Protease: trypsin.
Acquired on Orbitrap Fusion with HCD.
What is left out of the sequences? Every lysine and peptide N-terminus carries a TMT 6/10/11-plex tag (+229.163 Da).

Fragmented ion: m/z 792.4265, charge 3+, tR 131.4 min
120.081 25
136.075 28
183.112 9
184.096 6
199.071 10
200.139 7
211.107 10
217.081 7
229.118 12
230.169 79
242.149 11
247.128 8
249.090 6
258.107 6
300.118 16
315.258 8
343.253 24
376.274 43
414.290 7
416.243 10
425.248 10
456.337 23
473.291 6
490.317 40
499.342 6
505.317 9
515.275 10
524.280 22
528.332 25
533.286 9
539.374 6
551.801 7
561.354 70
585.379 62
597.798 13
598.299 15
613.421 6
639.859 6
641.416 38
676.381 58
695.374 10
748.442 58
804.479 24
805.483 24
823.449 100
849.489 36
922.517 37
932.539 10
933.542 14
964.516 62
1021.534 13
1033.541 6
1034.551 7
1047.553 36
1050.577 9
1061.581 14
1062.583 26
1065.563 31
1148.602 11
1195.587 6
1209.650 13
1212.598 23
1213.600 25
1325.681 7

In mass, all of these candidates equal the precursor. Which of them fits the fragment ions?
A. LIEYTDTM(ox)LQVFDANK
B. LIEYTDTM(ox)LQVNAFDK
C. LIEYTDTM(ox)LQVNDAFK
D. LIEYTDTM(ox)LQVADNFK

The peptide is LIEYTDTM(ox)LQVFDANK (A). b and y ions matched: 16 for A, 13 for B, 13 for C and 13 for D.

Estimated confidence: high
Fragment ions: 120.081: imm F, 136.075: imm Y, 199.071: TD-H2O internal, 217.081: TD internal, 230.169: intact tag, 242.149: LQ internal, 249.090: TM(ox) internal, 315.258: a1, 343.253: b1, 376.274: y1, 456.337: b2, 473.291: y2-NH3, 490.317: y2, 561.354: y3, 585.379: b3, 676.381: y4, 748.442: b4, 823.449: y5, 849.489: b5, 922.517: y6, 964.516: b6, 1033.541: y7-NH3, 1034.551: y7-NH3 iso1, 1047.553: b7-H2O, 1050.577: y7, 1065.563: b7, 1148.602: b8-CH4SO, 1212.598: b8, 1213.600: b8 iso1, 1325.681: b9